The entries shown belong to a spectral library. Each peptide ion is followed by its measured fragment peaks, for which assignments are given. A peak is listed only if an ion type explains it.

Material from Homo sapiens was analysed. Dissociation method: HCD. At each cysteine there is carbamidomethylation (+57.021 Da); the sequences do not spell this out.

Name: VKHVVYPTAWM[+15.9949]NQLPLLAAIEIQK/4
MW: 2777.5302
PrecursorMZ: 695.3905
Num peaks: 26
110.071 517 imm. H
129.102 999 y1-H2O
136.075 294 imm. Y
147.112 374 y1
157.133 226 internal LA-CO
159.091 391 imm. W
185.128 243 internal LA
211.143 620 b2-NH3
258.144 211 y2-NH3
275.171 306 y2
388.253 238 y3
498.289 296 b9²⁺
517.297 383 y4
563.368 281 b5
630.380 336 y5
664.840 340 b11²⁺
701.417 602 y6
708.427 252 b6-H2O
721.865 219 b12²⁺
726.430 337 b6
772.456 572 y7
785.897 295 b13²⁺
786.394 368 b13²⁺+i
842.436 385 b14²⁺
885.541 396 y8
1095.676 894 y10
Assignment confidence: 0.99

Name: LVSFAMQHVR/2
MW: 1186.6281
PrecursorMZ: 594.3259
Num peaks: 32
110.073 18 imm. H
120.082 47 imm. F
175.120 100 y1
185.167 638 a2
187.109 26 internal VS
207.115 140 internal SF-CO
213.162 273 b2
235.110 75 internal SF
274.190 68 y2
282.184 61 b3-H2O
300.194 84 b3
306.148 80 internal SFA
335.679 23 y5²⁺
371.197 74 y6²⁺
394.224 18 y3-NH3
405.216 19 internal VSFA
411.250 108 y3
444.733 80 y7²⁺
479.243 21 y8-H2O²⁺
488.249 265 y8²⁺
522.283 18 y4-NH3
537.785 61 y9²⁺
539.311 135 y4
585.325 19 precursor-H2O²⁺
670.351 269 y5
724.359 20 y6-NH3
741.388 385 y6
888.458 204 y7
957.476 20 y8-H2O
958.465 52 y8-NH3
975.491 999 y8
1074.565 42 y9
Assignment confidence: 0.99

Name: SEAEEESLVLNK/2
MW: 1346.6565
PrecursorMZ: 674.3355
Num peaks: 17
102.055 76 imm. E
129.103 299 y1-H2O
147.113 110 y1
189.087 718 a2
201.087 244 internal EA
217.082 999 b2
261.156 302 y2
288.118 328 b3
374.240 570 y3
417.160 77 b4
473.305 93 y4
586.385 78 y5
802.474 98 y7
914.484 61 y8-NH3
931.513 381 y8
1060.536 238 y9
1131.574 303 y10
Assignment confidence: 0.99

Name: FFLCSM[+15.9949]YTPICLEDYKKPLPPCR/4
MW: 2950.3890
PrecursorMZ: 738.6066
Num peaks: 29
120.081 999 imm. F
133.043 138 imm. C(cam)
136.075 564 imm. Y
175.119 96 y1
183.149 240 internal PI-CO
199.107 51 internal TP
211.144 103 internal PI
235.074 83 internal SM[+15.9949]
246.127 88 internal LC-CO
265.134 55 y4²⁺
267.148 606 a2
274.121 129 internal LC
295.143 397 b2
371.174 91 internal PIC
395.103 67 internal CSM[+15.9949]
408.229 56 b3
432.201 59 y3
529.254 402 y4
629.325 67 y15³⁺
728.325 77 internal PICLED
758.403 74 y12²⁺
802.320 69 b6
838.416 260 y13²⁺
867.487 168 y7
894.955 98 y14²⁺
943.485 585 y15²⁺
994.011 80 y16²⁺
1075.534 61 y17²⁺
1158.650 85 y9
Assignment confidence: 0.99

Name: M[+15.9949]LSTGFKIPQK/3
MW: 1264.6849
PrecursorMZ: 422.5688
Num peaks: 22
120.081 159 imm. F
129.102 968 y1-H2O
130.086 211 y1-NH3
147.113 240 y1
186.616 74 y3²⁺
198.124 81 internal PQ-CO
226.119 433 internal PQ
233.132 261 a2
257.161 73 y2-H2O
258.145 176 y2-NH3
261.127 59 b2
275.171 118 y2
276.171 73 internal FK
284.161 76 b3-CH4SO
372.224 999 y3
442.229 112 b5-CH4SO
446.277 64 internal GFKI
485.308 162 y4
503.292 60 y9²⁺
589.299 199 b6-CH4SO
613.403 86 y5
817.495 59 y7
Assignment confidence: 0.99

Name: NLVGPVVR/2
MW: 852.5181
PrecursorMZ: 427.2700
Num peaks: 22
155.083 28 internal GP
158.093 29 y1-NH3
169.134 57 internal PV-CO
175.120 201 y1
197.130 36 internal PV
200.140 832 a2
211.109 28 b2-NH3
228.136 205 b2
235.659 35 y4²⁺
254.151 74 internal VGP
257.162 47 y2-NH3
274.190 28 y2
309.193 49 b3-H2O
310.177 48 b3-NH3
327.204 135 b3
353.221 50 internal VGPV
453.285 30 y4-NH3
470.312 132 y4
510.306 87 y5-NH3
527.333 889 y5
609.375 43 y6-NH3
626.402 999 y6
Assignment confidence: 0.99